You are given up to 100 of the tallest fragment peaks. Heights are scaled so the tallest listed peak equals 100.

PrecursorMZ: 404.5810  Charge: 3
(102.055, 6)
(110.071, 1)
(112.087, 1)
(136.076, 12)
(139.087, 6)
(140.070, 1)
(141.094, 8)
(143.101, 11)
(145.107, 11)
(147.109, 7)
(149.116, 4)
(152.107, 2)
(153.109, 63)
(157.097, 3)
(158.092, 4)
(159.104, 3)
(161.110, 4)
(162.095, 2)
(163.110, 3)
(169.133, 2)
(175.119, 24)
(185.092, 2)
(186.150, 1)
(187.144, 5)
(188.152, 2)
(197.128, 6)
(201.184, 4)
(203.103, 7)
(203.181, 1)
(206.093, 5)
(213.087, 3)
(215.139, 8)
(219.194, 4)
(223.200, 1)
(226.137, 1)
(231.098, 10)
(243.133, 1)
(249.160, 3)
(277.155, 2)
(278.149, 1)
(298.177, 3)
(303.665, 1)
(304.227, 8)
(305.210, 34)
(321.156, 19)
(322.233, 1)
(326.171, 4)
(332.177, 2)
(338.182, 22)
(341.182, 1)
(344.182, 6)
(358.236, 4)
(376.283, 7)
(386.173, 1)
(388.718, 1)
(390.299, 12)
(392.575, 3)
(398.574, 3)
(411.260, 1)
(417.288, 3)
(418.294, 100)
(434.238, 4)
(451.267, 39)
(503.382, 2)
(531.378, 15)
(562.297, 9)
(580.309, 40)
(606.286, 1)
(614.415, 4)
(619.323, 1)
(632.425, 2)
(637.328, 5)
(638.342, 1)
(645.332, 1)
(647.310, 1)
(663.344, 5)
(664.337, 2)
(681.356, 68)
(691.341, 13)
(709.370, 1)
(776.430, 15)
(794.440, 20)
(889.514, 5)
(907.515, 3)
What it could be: {"[+304.2054]-ILTEIYR": "very strong"}
Modifications: an iTRAQ 8-plex tag on the N-terminus; Precursor error: -1.4 ppm; Share of listed intensity explained: 71%; Bond coverage: 6 of 6; Protein match: Uncharacterized protein (PTTT1_LOCUS17325, A0A8J9X3R6); Protein positions: 169-175; Taxon: Phaeodactylum tricornutum; Order not shown by the fragments: none
Labelled peaks:
102.055 → immonium E
112.087 → immonium R-NH3
136.076 → immonium Y
158.092 → y1-NH3
175.119 → y1
187.144 → LT-CO internal
197.128 → LT-H2O internal
203.103 → TE-CO internal
213.087 → TE-H2O internal
215.139 → LT internal
226.137 → y3++
231.098 → TE internal
243.133 → EI internal
249.160 → IY-CO internal
277.155 → IY internal
305.210 → intact tag
321.156 → y2-NH3
326.171 → LTE-H2O internal
332.177 → y5-H2O++
338.182 → y2
341.182 → y5++
344.182 → LTE internal
388.718 → y6-H2O++
390.299 → a1
398.574 → p-H2O+++
418.294 → b1
434.238 → y3-NH3
451.267 → y3
503.382 → a2
531.378 → b2
562.297 → y4-H2O
580.309 → y4
614.415 → b3-H2O
632.425 → b3
663.344 → y5-H2O
681.356 → y5
776.430 → y6-H2O
794.440 → y6

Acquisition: The sample was taken from Phaeodactylum tricornutum. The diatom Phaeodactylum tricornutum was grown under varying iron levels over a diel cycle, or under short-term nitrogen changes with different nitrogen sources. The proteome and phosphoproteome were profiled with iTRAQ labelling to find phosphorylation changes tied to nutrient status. Sample conditions: material: cells. Protein cleavage by trypsin. Which instrument? LTQ Orbitrap Velos.